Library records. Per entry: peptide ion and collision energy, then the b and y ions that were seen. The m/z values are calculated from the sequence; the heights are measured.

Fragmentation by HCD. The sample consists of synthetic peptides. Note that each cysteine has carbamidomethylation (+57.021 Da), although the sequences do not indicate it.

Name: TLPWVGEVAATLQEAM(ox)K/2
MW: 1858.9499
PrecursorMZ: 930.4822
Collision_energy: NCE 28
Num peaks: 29
147.113 1 y1+
215.139 4 b2+
294.148 3 y2+
312.192 2 b3+
365.185 4 y3+
494.228 4 y4+
498.271 3 b4+
597.340 7 b5+
622.286 5 y5+
654.361 1 b6+
681.850 1 y13++
735.371 4 y6+
774.890 1 y14++
783.404 2 b7+
823.416 100 y15++
836.418 9 y7+
879.958 1 y16++
882.472 3 b8+
907.455 13 y8+
953.509 1 b9+
978.492 20 y9+
1024.546 2 b10+
1077.561 10 y10+
1125.594 1 b11+
1206.604 4 y11+
1263.625 31 y12+
1362.693 12 y13+
1548.773 1 y14+
1645.825 2 y15+

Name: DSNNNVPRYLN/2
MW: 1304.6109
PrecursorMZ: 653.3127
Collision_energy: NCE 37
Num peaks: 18
133.061 16 y1+
203.066 6 b2+
246.145 3 y2+
317.109 2 b3+
331.685 1 y5++
409.208 1 y3+
431.152 5 b4+
545.195 6 b5+
565.309 6 y4+
644.263 3 b6+
662.362 100 y5+
761.430 17 y6+
875.473 12 y7+
897.417 2 b8+
989.516 7 y8+
1060.481 2 b9+
1103.559 1 y9+
1173.565 1 b10+

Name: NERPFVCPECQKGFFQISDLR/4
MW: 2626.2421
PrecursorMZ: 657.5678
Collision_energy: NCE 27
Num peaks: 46
175.119 3 y1+
244.093 3 b2+
245.635 1 y4++
288.203 33 y2+
302.177 1 y5++
322.661 3 b5++
366.206 1 y6++
372.195 6 b6++
400.194 7 b3+
403.230 5 y3+
439.740 1 y7++
452.211 18 b7++
490.262 26 y4+
500.737 1 b8++
565.258 1 b9++
575.619 21 y14+++
603.346 21 y5+
605.833 2 y10++
628.963 10 y15+++
644.315 19 b5+
669.862 1 y11++
675.642 1 b16+++
731.405 10 y6+
742.347 1 b18+++
743.383 57 b6+
749.877 17 y12++
773.350 1 b12++
795.393 4 y19+++
801.861 5 b13++
814.398 6 y13++
838.407 2 y20+++
862.925 100 y14++
875.395 12 b14++
878.473 6 y7+
903.414 23 b7+
942.940 9 y15++
948.930 4 b15++
1012.959 7 b16++
1025.542 1 y8+
1082.563 8 y9+
1114.535 1 y18++
1129.510 2 b9+
1210.658 2 y10+
1289.540 1 b10+
1338.716 1 y11+
1417.599 1 b11+